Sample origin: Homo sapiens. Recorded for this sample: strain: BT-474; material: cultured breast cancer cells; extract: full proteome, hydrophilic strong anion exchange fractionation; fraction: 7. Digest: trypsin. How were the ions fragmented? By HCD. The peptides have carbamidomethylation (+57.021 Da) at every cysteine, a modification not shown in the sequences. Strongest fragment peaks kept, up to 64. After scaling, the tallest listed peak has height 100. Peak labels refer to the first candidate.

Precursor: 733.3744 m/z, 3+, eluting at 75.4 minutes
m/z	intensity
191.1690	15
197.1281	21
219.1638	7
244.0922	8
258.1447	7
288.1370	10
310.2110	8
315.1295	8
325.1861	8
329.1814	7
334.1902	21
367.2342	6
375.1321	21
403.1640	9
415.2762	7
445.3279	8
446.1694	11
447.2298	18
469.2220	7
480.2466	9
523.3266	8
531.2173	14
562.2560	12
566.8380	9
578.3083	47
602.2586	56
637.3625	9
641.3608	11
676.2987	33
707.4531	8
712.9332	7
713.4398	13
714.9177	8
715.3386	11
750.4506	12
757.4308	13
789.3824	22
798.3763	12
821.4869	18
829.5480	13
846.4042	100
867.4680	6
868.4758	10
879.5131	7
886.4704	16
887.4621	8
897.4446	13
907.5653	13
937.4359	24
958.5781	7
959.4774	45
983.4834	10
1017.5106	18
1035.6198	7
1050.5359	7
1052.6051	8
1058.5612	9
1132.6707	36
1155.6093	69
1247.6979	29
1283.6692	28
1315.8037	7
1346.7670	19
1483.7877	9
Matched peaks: 447.2298 (y(5)), 562.2560 (y(6)), 676.2987 (y(7)), 789.3824 (y(8)), 846.4042 (y(9)), 480.2466 (y(10)(2+)), 1058.5612 (y(11)), 1155.6093 (y(12)), 578.3083 (y(12)(2+)), 1283.6692 (y(14)), 1483.7877 (y(16)), 288.1370 (b(2)), 403.1640 (b(3)), 531.2173 (b(4)), 602.2586 (b(5)), 715.3386 (b(6)), 798.3763 (b(7)-18), 897.4446 (b(8)-18), 197.1281 (internal-PV), 244.0922 (internal-DQ), 258.1447 (internal-TVG), 310.2110 (internal-PVI), 315.1295 (internal-DQA), 325.1861 (internal-VGAP), 329.1814 (internal-TVGA), 367.2342 (internal-PVIG), 375.1321 (internal-MDQ), 446.1694 (internal-MDQA)
Possible peptides:
1. [+43.0058]-IMDQAITVGAPVIGLNDSGGAR	90%
Elemental formula: C92H156N28O32S
Calculated mass: 2197.1161 Da
Cleavages seen: 14 of 21
Protein: Propionyl-CoA carboxylase beta chain, mitochondrial (PCCB, P05166)
Protein positions: 144-165
Organism: Homo sapiens
Neutral mass: 2197.101 Da